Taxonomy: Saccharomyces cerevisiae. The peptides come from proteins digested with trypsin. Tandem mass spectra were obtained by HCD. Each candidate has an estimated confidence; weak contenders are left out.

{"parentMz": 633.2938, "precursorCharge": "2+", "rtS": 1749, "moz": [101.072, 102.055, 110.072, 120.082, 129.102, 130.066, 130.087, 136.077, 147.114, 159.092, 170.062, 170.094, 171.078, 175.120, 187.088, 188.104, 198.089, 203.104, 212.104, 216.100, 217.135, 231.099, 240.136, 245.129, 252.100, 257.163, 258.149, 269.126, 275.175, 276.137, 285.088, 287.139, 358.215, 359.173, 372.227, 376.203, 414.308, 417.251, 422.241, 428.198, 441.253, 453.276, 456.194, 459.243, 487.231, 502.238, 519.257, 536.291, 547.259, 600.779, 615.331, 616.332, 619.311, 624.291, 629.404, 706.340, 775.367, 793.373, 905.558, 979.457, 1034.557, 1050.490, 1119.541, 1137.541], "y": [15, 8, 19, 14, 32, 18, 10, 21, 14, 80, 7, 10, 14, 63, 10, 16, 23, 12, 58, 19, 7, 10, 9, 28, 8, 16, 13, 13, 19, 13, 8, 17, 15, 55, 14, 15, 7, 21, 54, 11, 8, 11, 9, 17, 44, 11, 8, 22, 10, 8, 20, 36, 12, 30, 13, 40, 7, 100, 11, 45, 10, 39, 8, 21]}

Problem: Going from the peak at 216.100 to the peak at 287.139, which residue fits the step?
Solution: Gap of 71.039 observed, consistent with residue mass 71.037 for alanine (A).

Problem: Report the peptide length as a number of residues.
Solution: 11 amino acid residues.

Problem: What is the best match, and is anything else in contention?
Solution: QSAWSSSDLER
Confidence: 0.99
Could also be: none found

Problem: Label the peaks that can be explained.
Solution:
m/z 793.373: y7
m/z 159.092: immonium W
m/z 175.120: y1
m/z 979.457: y8
m/z 706.340: y6
m/z 1050.490: y9
m/z 624.291: p-18^2
m/z 198.089: b2-18
m/z 417.251: y3
m/z 1137.541: y10
m/z 216.100: b2
m/z 287.139: b3
m/z 188.104: a2
m/z 101.072: a1
m/z 269.126: b3-18
m/z 619.311: y5
m/z 456.194: b4-17
m/z 102.055: immonium E
m/z 775.367: y7-18

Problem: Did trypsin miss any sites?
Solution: None present.